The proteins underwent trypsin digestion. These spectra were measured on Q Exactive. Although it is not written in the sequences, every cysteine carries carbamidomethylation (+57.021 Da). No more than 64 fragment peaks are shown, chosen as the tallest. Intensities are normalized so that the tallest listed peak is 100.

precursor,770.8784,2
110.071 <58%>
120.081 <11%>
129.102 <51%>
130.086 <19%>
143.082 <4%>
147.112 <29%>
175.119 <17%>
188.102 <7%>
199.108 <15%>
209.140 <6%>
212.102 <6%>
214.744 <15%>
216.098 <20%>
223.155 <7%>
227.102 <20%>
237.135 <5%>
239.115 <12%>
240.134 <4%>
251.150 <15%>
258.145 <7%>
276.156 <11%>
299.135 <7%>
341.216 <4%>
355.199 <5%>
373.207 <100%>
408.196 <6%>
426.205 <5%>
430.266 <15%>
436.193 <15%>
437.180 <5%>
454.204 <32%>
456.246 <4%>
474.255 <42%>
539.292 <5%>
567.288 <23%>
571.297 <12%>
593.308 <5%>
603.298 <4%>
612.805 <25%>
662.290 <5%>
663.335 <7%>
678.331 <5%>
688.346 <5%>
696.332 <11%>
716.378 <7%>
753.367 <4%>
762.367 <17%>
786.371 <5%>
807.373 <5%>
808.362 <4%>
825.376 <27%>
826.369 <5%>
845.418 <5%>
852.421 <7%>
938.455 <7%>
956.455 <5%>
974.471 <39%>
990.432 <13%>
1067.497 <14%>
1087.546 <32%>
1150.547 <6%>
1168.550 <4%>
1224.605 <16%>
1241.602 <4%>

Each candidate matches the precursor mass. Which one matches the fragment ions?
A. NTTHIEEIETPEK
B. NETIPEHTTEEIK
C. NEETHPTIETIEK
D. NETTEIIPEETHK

Option A, NTTHIEEIETPEK. Matching b and y ions: 20 for A, 1 for B, 2 for C and 1 for D.

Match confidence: 99%
Marked peaks: 147.11: y1 | 276.16: y2 | 373.21: y3 | 474.26: y4 | 603.30: y5 | 716.38: y6 | 845.42: y7 | 974.47: y8 | 1087.55: y9 | 1224.61: y10 | 612.81: y10²⁺ | 663.34: y11²⁺ | 216.10: b2 | 454.20: b4 | 567.29: b5 | 696.33: b6 | 825.38: b7 | 938.46: b8 | 1067.50: b9 | 1168.55: b10 | 129.10: y1-H2O | 130.09: y1-NH3 | 258.15: y2-H2O | 355.20: y3-H2O | 456.25: y4-H2O | 956.46: y8-H2O | 299.14: b3-H2O | 436.19: b4-H2O | 437.18: b4-NH3 | 678.33: b6-H2O | 807.37: b7-H2O | 1150.55: b10-H2O | 188.10: a2 | 539.29: a5 | 762.37: parent-NH3²⁺ | 199.11: internal TP | 223.16: internal HI-CO | 227.10: internal PE | 239.12: internal TH | 251.15: internal HI | 110.07: imm. H